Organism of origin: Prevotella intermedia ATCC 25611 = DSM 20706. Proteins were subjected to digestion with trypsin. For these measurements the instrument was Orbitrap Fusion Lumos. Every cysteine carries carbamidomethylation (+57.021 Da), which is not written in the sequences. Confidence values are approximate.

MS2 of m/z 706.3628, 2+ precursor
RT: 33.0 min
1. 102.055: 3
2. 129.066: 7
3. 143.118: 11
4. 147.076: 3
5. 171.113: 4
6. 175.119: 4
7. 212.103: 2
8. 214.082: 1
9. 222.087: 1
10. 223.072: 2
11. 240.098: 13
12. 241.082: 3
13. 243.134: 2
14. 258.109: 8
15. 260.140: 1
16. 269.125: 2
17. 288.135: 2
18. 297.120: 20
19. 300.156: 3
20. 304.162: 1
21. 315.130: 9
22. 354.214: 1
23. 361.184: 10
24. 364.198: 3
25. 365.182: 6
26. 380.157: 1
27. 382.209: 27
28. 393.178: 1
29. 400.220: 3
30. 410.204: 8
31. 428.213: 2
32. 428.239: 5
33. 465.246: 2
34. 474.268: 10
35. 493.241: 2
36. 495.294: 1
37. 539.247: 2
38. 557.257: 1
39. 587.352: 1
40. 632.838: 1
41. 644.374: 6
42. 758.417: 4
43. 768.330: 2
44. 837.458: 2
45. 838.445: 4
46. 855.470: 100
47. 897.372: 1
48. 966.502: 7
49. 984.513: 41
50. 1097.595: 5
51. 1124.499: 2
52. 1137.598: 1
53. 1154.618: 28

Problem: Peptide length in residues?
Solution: 13 residues.

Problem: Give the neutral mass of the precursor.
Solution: Evaluating 2 × (m/z − 1.00728) gives 1410.711 Da.

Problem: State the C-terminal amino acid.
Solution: That is arginine (R).

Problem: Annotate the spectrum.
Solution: 175.119 [y1], 304.162 [y2], 361.184 [y3], 474.268 [y4], 587.352 [y5], 644.374 [y6], 758.417 [y7], 855.470 [y8], 428.239 [y8^2], 984.513 [y9], 1097.595 [y10], 1154.618 [y11], 258.109 [b2], 315.130 [b3], 428.213 [b4], 557.257 [b5], 837.458 [y8-H2O], 838.445 [y8-NH3], 966.502 [y9-H2O], 1137.598 [y11-NH3], 632.838 [y12-H2O^2], 240.098 [b2-H2O], 241.082 [b2-NH3], 297.120 [b3-H2O], 410.204 [b4-H2O], 539.247 [b5-H2O], 102.055 [a1], 400.220 [a4], 143.118 [internal GI-CO], 171.113 [internal GI], 212.103 [internal PN], 243.134 [internal IE], 269.125 [internal PNG], 300.156 [internal GIE], 382.209 [internal PNGI], 495.294 [internal PNGII]

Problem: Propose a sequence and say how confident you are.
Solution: EQGIEPNGIIGER 0.99

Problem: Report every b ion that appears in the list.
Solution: b2, b3, b4 and b5.

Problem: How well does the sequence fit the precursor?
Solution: Using the theoretical m/z of 706.3624, one obtains an error of +0.5 ppm.

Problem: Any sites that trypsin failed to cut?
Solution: No missed sites.

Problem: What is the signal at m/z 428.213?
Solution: m/z 428.213 is b4: the first 4 residues (EQGI), charge 1+.